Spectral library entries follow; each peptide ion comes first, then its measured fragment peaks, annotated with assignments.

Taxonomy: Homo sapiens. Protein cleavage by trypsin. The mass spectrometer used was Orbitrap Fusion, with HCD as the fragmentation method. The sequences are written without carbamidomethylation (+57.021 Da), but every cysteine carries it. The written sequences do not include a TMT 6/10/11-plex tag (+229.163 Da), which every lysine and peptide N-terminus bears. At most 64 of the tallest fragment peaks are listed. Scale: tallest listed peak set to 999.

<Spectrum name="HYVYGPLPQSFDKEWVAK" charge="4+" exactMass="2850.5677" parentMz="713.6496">
<mz_array>120.080 136.075 155.081 159.091 173.150 175.119 183.149 198.123 226.118 226.280 230.170 265.649 301.185 313.150 315.183 329.238 339.234 343.254 367.228 376.275 385.152 396.712 425.226 447.312 473.749 485.328 502.295 530.291 546.380 556.362 586.373 601.365 609.883 610.399 614.370 620.369 628.369 629.359 633.413 667.396 681.416 685.447 732.461 740.931 762.452 764.428 784.446 792.422 805.465 836.438 839.963 848.476 848.989 849.444 861.509 896.512 897.003 1031.583 1059.580 1061.552 1062.583 1247.628 1410.762 1635.874</mz_array>
<intensity_array>111 897 193 107 91 84 239 125 353 154 953 202 475 123 88 108 74 86 774 493 68 106 338 623 99 93 164 994 395 142 103 147 437 224 964 70 134 777 114 161 335 177 212 153 135 91 466 370 136 76 208 205 158 999 160 118 869 211 238 139 95 73 86 155</intensity_array>
<ann>"immonium F" "immonium Y" "internal-GP" "immonium W" "" "" "" "internal-PQ-CO" "internal-PQ" "" "tag ion" "b2++" "" "internal-PQS" "b3++" "" "a1" "" "b1" "y1" "" "b4++" "b5++" "y2" "b6++" "" "a2" "b2" "y3" "" "" "a3" "y6++" "" "" "" "" "b3" "" "y7++" "" "" "y4" "y8++" "" "a4" "y9++" "b4" "" "" "y10-NH3++" "y10++" "" "b5" "y5" "" "y11++" "a7" "b7" "" "" "" "" ""</ann>
</Spectrum>
Match confidence: 99%

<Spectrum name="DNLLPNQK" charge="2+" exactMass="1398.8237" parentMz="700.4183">
<mz_array>156.122 173.149 175.118 175.156 186.152 188.159 226.264 229.164 230.170 248.180 273.211 288.201 301.204 315.258 317.201 343.253 345.194 358.227 359.209 376.275 428.302 430.282 459.238 471.312 472.299 473.253 473.325 475.344 501.289 504.336 505.321 521.808 530.351 544.328 545.271 558.344 572.321 576.356 586.336 587.426 657.401 658.355 672.521 685.406 685.870 686.391 687.387 691.407 691.917 715.427 742.504 800.466 843.511 855.598 896.516 928.524 1042.616 1170.687 1224.689 1225.702 1227.701 1241.715 1242.723 1243.721</mz_array>
<intensity_array>28 71 65 57 42 83 51 37 999 239 40 27 37 39 70 47 37 77 58 327 62 60 49 29 29 30 131 30 52 42 42 51 41 64 91 121 101 47 51 128 35 28 32 100 51 37 51 41 119 143 27 40 148 69 27 65 50 37 40 61 69 118 226 285</intensity_array>
<ann>"" "" "" "" "" "" "" "" "tag ion" "" "" "" "" "" "a1" "" "b1" "" "" "y1" "" "" "b2" "" "" "" "" "" "" "y2" "" "" "" "a3" "" "" "b3" "" "" "" "" "" "" "b4" "" "" "" "precursor-H2O++" "" "y4" "" "" "" "" "" "" "" "" "" "" "" "" "" ""</ann>
</Spectrum>
Match confidence: 95%

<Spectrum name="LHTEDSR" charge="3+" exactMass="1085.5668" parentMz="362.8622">
<mz_array>135.268 136.075 147.824 158.092 158.133 173.149 175.118 175.156 176.039 176.159 185.092 203.102 218.665 223.155 226.161 226.275 226.662 229.131 230.169 231.097 240.659 245.124 247.141 248.180 249.665 262.150 264.604 268.181 269.169 277.187 282.178 291.181 297.699 315.258 319.695 332.702 342.140 343.200 343.253 346.126 346.698 350.853 352.674 354.721 356.857 360.153 367.227 372.670 376.275 377.176 404.212 413.218 452.317 480.314 488.209 498.326 506.219 570.321 589.260 607.264 617.250 726.313</mz_array>
<intensity_array>20 66 21 121 19 42 218 27 20 43 25 121 29 24 54 103 783 29 693 31 224 98 54 40 50 999 34 141 36 51 88 48 24 368 80 123 33 40 721 26 42 50 26 55 251 35 112 22 40 184 79 37 99 220 76 26 227 21 34 169 29 27</intensity_array>
<ann>"" "" "" "y1-NH3" "" "" "y1" "" "" "" "" "internal-TE-CO" "" "" "" "" "" "" "tag ion" "internal-TE" "b2++" "y2-NH3" "" "" "" "y2" "" "" "" "" "b3-H2O++" "b3++" "" "a1" "" "" "" "" "b1" "internal-TED" "b4-H2O++" "" "" "" "precursor-H2O+++" "y3-NH3" "" "y6++" "" "y3" "b5-H2O++" "b5++" "a2" "b2" "y4-H2O" "" "y4" "" "y5-H2O" "y5" "" "y6-H2O"</ann>
</Spectrum>
Match confidence: 99%

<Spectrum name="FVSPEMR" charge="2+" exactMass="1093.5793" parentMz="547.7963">
<mz_array>125.811 134.354 136.076 139.521 158.092 159.092 173.149 174.069 175.119 186.151 188.158 226.262 226.291 227.103 230.170 246.156 248.180 289.133 306.158 314.129 345.196 346.194 349.242 358.142 376.273 377.235 418.192 424.011 433.301 446.238 448.311 458.278 476.307 480.309 480.808 515.229 515.328 532.250 545.324 563.339 602.265 619.287 636.398 718.354 749.478 750.471 761.434 762.449 789.432 835.377 865.424 920.435 936.468 937.461</mz_array>
<intensity_array>47 50 145 45 331 64 78 95 868 87 98 298 66 190 999 98 101 219 977 72 269 55 202 83 191 394 49 52 51 76 68 100 353 57 179 234 93 94 181 612 82 108 107 207 110 74 247 63 541 80 93 95 126 500</intensity_array>
<ann>"" "" "" "" "y1-NH3" "" "" "" "y1" "" "" "" "" "internal-PE" "tag ion" "" "" "y2-NH3" "y2" "" "" "" "a1" "internal-PEM" "" "b1" "" "" "" "" "a2" "" "b2" "" "" "y4-NH3" "" "y4" "b3-H2O" "b3" "y5-NH3" "y5" "" "y6" "" "" "a5" "" "b5" "" "" "" "" ""</ann>
</Spectrum>
Match confidence: 98%